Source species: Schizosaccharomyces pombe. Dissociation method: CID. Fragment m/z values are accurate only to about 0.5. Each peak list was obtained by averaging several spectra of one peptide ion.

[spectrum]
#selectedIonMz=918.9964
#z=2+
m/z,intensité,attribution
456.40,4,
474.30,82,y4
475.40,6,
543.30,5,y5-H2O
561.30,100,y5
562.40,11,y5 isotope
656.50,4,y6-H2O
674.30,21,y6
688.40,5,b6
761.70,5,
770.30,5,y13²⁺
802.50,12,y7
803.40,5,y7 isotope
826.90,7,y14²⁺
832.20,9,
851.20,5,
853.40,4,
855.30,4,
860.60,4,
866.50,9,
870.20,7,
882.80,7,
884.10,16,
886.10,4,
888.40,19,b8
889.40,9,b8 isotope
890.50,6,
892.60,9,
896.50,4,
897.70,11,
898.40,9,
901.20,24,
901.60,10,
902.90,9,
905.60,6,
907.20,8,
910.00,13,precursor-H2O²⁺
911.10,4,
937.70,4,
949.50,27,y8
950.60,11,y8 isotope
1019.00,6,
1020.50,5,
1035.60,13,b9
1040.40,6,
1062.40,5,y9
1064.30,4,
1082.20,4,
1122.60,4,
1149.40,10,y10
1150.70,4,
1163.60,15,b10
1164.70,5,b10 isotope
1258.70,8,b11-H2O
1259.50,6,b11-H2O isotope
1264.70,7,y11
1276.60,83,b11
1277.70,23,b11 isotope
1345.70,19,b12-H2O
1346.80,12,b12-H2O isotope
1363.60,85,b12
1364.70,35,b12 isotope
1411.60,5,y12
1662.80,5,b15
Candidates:
1. AIIQFDSIFQLSPTTR (99%)
Calculated monoisotopic mass: 1835.9781 Da | Intensity explained: 75% | Bonds covered: 12 of 15 | Protein: Conserved oligomeric Golgi complex subunit 5 (cog5, O42962) | Location: 250-265 | Protein's organism: Schizosaccharomyces pombe | Order taken from the database: A1-I2, P13-T15